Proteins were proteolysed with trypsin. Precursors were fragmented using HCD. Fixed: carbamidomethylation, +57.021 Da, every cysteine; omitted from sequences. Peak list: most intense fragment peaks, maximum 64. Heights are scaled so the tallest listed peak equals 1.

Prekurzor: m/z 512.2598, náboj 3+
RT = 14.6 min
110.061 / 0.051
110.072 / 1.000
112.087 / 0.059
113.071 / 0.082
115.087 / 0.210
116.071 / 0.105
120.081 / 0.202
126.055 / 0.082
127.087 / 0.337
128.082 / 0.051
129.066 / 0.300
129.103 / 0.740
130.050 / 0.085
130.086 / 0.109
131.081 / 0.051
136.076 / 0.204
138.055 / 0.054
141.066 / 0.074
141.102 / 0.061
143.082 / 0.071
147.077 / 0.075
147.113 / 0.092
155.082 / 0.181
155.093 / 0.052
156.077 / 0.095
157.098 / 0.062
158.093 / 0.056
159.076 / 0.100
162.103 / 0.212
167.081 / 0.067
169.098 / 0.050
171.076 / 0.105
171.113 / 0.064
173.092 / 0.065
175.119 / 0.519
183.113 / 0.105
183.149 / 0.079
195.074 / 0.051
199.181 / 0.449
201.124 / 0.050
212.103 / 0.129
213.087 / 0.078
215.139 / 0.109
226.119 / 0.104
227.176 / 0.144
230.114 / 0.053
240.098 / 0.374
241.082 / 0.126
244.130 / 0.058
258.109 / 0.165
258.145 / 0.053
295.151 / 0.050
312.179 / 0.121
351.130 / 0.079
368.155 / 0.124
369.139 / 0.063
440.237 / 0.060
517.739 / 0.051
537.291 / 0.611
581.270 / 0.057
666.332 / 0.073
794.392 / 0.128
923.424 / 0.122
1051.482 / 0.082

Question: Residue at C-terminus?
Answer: R = arginine.

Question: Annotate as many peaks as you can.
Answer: 110.072 (immonium H), 537.291 (y(4)), 175.119 (y(1)), 199.181 (a(2)), 227.176 (b(2)), 794.392 (y(6)), 312.179 (y(2)), 666.332 (y(5)), 440.237 (y(3)), 112.087 (immonium R-NH3), 581.270 (y(9)-H2O²⁺), 158.093 (y(1)-NH3), 517.739 (y(8)-NH3²⁺), 295.151 (y(2)-NH3)

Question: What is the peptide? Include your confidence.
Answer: LLEQQEQEPQHR
Estimated confidence: 0.99

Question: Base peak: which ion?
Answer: m/z 110.072 is immonium H: the immonium ion of histidine.

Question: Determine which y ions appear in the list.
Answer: y1, y2, y3, y4, y5 and y6.

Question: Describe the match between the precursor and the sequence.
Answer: Calculated m/z: 512.2585; error: +2.6 ppm.

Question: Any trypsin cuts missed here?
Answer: No missed sites.